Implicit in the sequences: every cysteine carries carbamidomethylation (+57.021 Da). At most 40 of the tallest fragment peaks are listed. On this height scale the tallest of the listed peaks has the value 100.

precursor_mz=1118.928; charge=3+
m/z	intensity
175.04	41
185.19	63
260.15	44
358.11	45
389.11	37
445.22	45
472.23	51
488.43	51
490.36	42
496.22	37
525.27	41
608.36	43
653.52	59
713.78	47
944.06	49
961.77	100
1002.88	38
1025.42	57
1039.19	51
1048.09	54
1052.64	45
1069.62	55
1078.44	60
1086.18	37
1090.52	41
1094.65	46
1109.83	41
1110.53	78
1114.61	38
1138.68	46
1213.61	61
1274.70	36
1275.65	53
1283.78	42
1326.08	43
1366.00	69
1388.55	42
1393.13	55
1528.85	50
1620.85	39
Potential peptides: {"SDGGKYVVTATNTAGSFVAYATVNVLDKPGPVR": "90%"}
Modified residues: none
Elemental formula: C149H236N40O48
Backbone bonds with an ion: 10 of 32
Protein: Titin (TTN, Q8WZ42)
Position in protein: 19196-19228
Organism: Homo sapiens
Observed mass: 3353.762 Da
Fragment ions:
y1 or a2	175.04
b3	260.15
b5	445.22
y5	525.27
b6	608.36
y6	653.52
y10	1094.65
y22++	1138.68
y25++	1275.65
y13	1366.00
y14	1528.85

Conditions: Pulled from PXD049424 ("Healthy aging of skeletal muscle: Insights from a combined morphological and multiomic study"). The sample material stems from Homo sapiens. Sample conditions: material: skeletal muscle biopsy; clinical group: healthy (no neuromuscular disorder); extract: whole tissue protein lysate, tryptic digest. Proteins were proteolysed with trypsin. Setup: Orbitrap Fusion Lumos, HCD. Expect fragment mass errors of up to 0.5 m/z.